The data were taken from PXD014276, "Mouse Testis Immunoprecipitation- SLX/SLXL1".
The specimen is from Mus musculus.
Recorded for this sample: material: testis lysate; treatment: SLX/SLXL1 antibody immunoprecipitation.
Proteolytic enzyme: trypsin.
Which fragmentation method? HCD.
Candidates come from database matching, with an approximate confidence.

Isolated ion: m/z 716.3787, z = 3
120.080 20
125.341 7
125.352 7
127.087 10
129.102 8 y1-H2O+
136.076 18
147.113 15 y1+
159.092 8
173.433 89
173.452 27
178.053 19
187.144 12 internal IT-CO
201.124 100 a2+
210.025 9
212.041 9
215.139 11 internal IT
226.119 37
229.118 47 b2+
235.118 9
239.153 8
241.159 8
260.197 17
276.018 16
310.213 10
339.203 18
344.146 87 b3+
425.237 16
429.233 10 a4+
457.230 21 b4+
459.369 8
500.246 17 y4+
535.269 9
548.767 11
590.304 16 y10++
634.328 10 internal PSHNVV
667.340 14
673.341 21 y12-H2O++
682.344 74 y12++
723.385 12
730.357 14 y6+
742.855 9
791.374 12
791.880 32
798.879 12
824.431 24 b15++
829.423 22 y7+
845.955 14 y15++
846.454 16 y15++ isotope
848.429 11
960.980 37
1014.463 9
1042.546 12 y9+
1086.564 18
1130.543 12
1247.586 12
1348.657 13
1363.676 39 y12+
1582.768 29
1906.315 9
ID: DLDIITIPSHNVVMVHESK (almost certain, 99%)
Modified residues: none | Chemical formula: C94H155N25O30S | Mass error: +2.3 ppm | Bonds covered: 10 of 18 | Taxon: Mus musculus | Order not shown by the fragments: D1-L2, I5-I7, P8-S9, N11-V12, M14-V15, H16-S18